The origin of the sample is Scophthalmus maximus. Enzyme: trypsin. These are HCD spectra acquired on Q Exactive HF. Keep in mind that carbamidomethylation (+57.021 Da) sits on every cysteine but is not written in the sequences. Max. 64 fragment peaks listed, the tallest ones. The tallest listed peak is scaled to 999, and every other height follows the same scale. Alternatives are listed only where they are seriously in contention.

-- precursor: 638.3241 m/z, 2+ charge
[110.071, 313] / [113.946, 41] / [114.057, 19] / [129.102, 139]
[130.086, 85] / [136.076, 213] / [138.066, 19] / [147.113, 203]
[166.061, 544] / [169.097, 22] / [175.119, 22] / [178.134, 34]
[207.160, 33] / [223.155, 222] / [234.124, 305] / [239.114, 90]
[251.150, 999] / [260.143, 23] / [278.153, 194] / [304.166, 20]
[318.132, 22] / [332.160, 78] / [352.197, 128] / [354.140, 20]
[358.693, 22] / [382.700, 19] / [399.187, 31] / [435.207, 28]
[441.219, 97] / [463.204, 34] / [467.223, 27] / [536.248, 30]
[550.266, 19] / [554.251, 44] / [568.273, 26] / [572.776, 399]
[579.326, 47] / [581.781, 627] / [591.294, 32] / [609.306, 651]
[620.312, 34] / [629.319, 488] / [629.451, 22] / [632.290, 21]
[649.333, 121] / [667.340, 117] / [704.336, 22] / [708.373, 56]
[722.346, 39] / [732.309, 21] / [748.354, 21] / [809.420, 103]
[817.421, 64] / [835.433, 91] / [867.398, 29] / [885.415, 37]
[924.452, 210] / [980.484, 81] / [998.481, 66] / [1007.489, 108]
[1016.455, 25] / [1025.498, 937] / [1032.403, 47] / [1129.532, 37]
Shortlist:
1. IHTDTVPAYMK, probability 99%
Modifications: none | Elemental formula: C57H90N14O17S | Precursor mass error: +0.6 ppm | Explained intensity: 81% | Bond coverage: 10 of 10 | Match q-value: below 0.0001 | Residues the ladder does not order: none
Ion assignments: [(251.150, "b2"), (1025.498, "y9"), (609.306, "y5"), (581.781, "y10^2"), (629.319, "precursor-18^2"), (572.776, "y10-18^2"), (110.071, "H immonium"), (223.155, "a2"), (136.076, "Y immonium"), (924.452, "y8"), (147.113, "y1"), (278.153, "y2"), (129.102, "y1-18"), (352.197, "b3"), (649.333, "b6-18"), (667.340, "b6"), (1007.489, "y9-18"), (809.420, "y7"), (441.219, "y3"), (835.433, "b8"), (239.114, "int. HT"), (130.086, "y1-17"), (980.484, "b9-18"), (332.160, "int. PAY"), (817.421, "b8-18"), (708.373, "y6"), (1129.532, "b10"), (463.204, "int. PAYM"), (467.223, "b4"), (568.273, "b5"), (260.143, "y2-18"), (318.132, "int. TDT"), (169.097, "int. PA"), (354.140, "int. HTD"), (550.266, "b5-18"), (382.700, "b7^2")]